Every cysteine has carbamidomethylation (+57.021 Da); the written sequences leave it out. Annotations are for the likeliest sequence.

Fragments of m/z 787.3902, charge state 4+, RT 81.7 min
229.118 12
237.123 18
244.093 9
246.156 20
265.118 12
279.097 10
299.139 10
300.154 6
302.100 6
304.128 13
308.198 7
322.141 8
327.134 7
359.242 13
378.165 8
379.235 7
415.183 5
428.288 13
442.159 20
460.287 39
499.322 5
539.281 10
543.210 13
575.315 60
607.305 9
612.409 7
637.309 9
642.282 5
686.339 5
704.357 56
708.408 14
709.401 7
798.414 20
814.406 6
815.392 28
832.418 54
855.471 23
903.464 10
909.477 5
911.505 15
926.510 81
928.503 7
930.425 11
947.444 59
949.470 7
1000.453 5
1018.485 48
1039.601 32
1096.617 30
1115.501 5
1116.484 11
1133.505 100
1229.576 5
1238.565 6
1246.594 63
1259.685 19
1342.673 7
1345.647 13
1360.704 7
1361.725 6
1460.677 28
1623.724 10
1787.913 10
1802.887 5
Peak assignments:
- y2, 246.16
- y3, 359.24
- y4, 460.29
- y5, 575.32
- y6, 704.36
- y7, 832.42
- y8, 947.44
- y9, 1018.49
- y10, 1133.51
- y11, 1246.59
- y12, 1345.65
- y13, 1460.68
- b7, 708.41
- b8, 855.47
- b9, 926.51
- b10, 1039.60
- b11, 1096.62
- b12, 1259.69
- y6-H2O, 686.34
- y7-H2O, 814.41
- y7-NH3, 815.39
- y8-NH3, 930.43
- y10-H2O, 1115.50
- y10-NH3, 1116.48
- y11-NH3, 1229.58
- b9-NH3, 909.48
- internal LD, 229.12
- internal YT-CO, 237.12
- internal DQ, 244.09
- internal YT, 265.12
- internal YD, 279.10
- internal YY-CO, 299.14
- internal LDA, 300.15
- internal DAD, 302.10
- internal GYT-H2O, 304.13
- internal PPI, 308.20
- internal GYT, 322.14
- internal YY, 327.13
- internal YDV, 378.17
- internal PPIA, 379.24
- internal LDAD, 415.18
- internal YYD, 442.16
- internal TYYD, 543.21
Top candidate: KPPIANSFALGYTYYDVLDADQEDTLAR, probability 99%
Bond coverage: 18 of 27 | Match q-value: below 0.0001 | Protein match: Dynein light intermediate chain (SMACR_06004, A0A8S8ZEQ0) | Position in protein: 81-108 | Organism: Sordaria macrospora | Neutral mass: 3145.532 Da | Order taken from the database: K1-S7, T13-Y15, A27-R28

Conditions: The sample originates from Sordaria macrospora. Experimental condition: strain: R19027 (wild type); genotype: wild type; genome: PRJNA391581; material: mycelium; time: 7 days; medium: BMM liquid medium; method: trypsin digestion, pH 8. The digestion used trypsin.